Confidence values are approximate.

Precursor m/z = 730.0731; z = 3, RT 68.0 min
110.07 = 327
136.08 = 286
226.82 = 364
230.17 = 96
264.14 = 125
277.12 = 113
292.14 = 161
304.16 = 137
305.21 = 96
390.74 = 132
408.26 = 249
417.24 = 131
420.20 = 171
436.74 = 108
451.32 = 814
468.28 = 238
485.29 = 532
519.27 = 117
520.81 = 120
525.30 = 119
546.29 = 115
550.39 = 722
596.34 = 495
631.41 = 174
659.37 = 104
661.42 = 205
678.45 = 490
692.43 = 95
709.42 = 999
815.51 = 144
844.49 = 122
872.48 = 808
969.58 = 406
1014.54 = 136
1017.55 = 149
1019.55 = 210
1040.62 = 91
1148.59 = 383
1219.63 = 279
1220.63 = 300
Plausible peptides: {"(+304.21)-YGALYFEAPGHQVK(+304.21)": "99%"}
Mods: a TMTpro tag on the N-terminus and a TMTpro tag on K14
Monoisotopic mass: 2187.1974 Da
Mass error: +0.0 ppm
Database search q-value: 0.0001
Order not shown by the fragments: P9-G10
Peak labels: 110.07 immonium H | 136.08 immonium Y | 277.12 int. FE | 292.14 int. PGH | 305.21 tag ion | 408.26 y4^2+ | 420.20 int. PGHQ | 451.32 y1 | 468.28 b1 | 485.29 y6^2+ | 519.27 int. PGHQV | 520.81 y7^2+ | 525.30 b2 | 550.39 y2 | 596.34 b3 | 661.42 y3-NH3 | 678.45 y3 | 709.42 b4 | 815.51 y4 | 844.49 a5 | 872.48 b5 | 969.58 y6 | 1019.55 b6 | 1040.62 y7 | 1148.59 b7 | 1219.63 b8 | 1220.63 b8 isotope

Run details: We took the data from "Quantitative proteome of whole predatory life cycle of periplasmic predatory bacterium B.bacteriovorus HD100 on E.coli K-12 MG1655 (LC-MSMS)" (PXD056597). The material is from Bdellovibrio bacteriovorus HD100. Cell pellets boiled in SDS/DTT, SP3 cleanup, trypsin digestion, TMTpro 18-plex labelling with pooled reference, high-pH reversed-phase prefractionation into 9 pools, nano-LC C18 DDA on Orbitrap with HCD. Sample details: strain: HD100 and K-12 MG1655; material: cell pellet; genotype: wild type; medium: Ca/HEPES buffer. Cleavage enzyme: trypsin. MS instrument: Orbitrap Fusion Lumos.